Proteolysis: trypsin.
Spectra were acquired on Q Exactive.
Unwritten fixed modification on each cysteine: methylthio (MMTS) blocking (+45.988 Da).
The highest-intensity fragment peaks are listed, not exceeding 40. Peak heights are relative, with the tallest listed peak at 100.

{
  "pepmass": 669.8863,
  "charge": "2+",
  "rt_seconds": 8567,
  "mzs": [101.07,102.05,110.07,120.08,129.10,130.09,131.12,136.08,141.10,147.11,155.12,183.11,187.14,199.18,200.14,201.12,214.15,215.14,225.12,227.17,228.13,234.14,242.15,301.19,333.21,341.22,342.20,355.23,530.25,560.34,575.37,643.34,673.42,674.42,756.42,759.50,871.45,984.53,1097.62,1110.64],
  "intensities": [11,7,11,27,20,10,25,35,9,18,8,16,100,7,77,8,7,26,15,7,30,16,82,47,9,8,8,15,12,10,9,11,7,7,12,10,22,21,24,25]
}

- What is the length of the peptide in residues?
  Its length is 12 residues.

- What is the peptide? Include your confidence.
    LQIIDLLNDPGK | confident

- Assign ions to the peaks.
  101.07 imm. Q | 129.10 y1-18 | 130.09 y1-17 | 147.11 y1 | 214.15 a2 | 225.12 b2-17 | 242.15 b2 | 301.19 y3 | 341.22 internal-LLN | 342.20 internal-IID | 355.23 b3 | 530.25 y5 | 643.34 y6 | 756.42 y7 | 871.45 y8 | 984.53 y9 | 1097.62 y10

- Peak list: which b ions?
  b2 and b3.